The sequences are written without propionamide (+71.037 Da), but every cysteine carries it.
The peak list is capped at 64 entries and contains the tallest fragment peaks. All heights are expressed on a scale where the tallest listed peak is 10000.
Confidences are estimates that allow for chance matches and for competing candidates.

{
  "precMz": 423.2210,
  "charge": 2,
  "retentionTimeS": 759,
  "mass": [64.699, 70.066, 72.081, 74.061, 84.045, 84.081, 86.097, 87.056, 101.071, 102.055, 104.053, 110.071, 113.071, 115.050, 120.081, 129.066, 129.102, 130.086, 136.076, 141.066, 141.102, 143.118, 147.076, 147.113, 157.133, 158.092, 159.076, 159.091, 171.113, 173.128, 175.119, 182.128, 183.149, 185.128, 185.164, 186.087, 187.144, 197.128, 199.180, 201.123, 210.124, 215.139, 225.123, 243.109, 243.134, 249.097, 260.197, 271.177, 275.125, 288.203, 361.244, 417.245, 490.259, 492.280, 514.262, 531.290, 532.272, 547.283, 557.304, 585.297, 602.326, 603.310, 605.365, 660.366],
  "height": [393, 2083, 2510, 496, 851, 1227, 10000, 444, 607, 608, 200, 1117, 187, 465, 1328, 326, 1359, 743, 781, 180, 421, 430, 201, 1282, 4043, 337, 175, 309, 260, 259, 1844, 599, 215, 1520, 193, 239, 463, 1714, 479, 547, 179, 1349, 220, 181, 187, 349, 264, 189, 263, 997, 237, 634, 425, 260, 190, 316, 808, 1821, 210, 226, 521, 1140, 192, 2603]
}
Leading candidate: ELAN[+0.9840]ELR (confidence 98%)
Precursor mass error: -1.9 ppm
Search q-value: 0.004
Observed mass: 844.427 Da
Order not fixed by the main ion series: E1-L2
Assigned peaks:
86.097: immonium L/I
175.119: y1
215.139: a2
603.310: y5
288.203: y2
84.045: immonium E-H2O
532.272: y4
417.245: y3
102.055: a1
158.092: y1-NH3
585.297: y5-H2O
225.123: b2-H2O
514.262: y4-H2O
271.177: y2-NH3
243.134: b2

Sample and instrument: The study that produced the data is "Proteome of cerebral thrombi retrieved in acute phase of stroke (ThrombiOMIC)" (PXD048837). Sample source (organism): Homo sapiens. Sample conditions: material: cerebral thrombus; clinical group: acute ischemic stroke with large vessel occlusion; treatment: mechanical thrombectomy; extract: gel portion 130-40 kDa, in-gel tryptic digest. Protease used: trypsin. These are HCD spectra acquired on Q Exactive.